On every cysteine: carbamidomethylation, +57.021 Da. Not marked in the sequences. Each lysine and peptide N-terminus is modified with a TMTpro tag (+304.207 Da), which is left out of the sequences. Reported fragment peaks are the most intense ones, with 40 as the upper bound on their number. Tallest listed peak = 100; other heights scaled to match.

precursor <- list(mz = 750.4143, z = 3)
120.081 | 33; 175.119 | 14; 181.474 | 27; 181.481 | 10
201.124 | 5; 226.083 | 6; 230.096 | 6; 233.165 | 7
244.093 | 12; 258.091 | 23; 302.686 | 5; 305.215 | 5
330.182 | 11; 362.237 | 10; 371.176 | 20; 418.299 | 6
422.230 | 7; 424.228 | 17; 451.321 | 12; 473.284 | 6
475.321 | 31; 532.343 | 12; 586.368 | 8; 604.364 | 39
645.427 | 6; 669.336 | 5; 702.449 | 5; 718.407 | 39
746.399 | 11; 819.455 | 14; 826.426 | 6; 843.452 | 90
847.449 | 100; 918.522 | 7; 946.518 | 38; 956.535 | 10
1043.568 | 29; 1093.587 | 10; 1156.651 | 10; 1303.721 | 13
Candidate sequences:
1) GIENEVFLSLPCILNAR, probability 99%
Modified residues: only the fixed ones
Elemental formula: C94[13C]7H166N24[15N]2O29S
Calculated monoisotopic mass: 2248.2210 Da
Precursor error: +0.0 ppm
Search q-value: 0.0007
Observed mass: 2248.221 Da
Termini: one end was not made by the enzyme
Fragment matches:
120.081 | 33 "imm F"; 175.119 | 14 "y1"; 181.474 | 27 "?"; 181.481 | 10 "?"
201.124 | 5 "int LS"; 226.083 | 6 "int EN-18"; 230.096 | 6 "int PC-28"; 233.165 | 7 "?"
244.093 | 12 "int EN"; 258.091 | 23 "int PC"; 302.686 | 5 "?"; 305.215 | 5 "cleaved tag"
330.182 | 11 "?"; 362.237 | 10 "b1"; 371.176 | 20 "int LPC"; 418.299 | 6 "?"
422.230 | 7 "y7(2+)"; 424.228 | 17 "?"; 451.321 | 12 "?"; 473.284 | 6 "y4"
475.321 | 31 "b2"; 532.343 | 12 "?"; 586.368 | 8 "y5"; 604.364 | 39 "b3"
645.427 | 6 "?"; 669.336 | 5 "int PCILNA"; 702.449 | 5 "?"; 718.407 | 39 "b4"
746.399 | 11 "y6"; 819.455 | 14 "a5"; 826.426 | 6 "y7-17"; 843.452 | 90 "y7"
847.449 | 100 "b5"; 918.522 | 7 "a6"; 946.518 | 38 "b6"; 956.535 | 10 "y8"
1043.568 | 29 "y9"; 1093.587 | 10 "b7"; 1156.651 | 10 "y10"; 1303.721 | 13 "y11"

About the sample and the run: The study covers Homo sapiens and Mus musculus. Recorded for this sample: run type: fraction series; material: hippocampus; tmt channels: wild type and Crbn knockout mice (4 each); fraction: 4. Digestion of the proteins employed trypsin. Spectra were recorded on Orbitrap Eclipse using HCD fragmentation.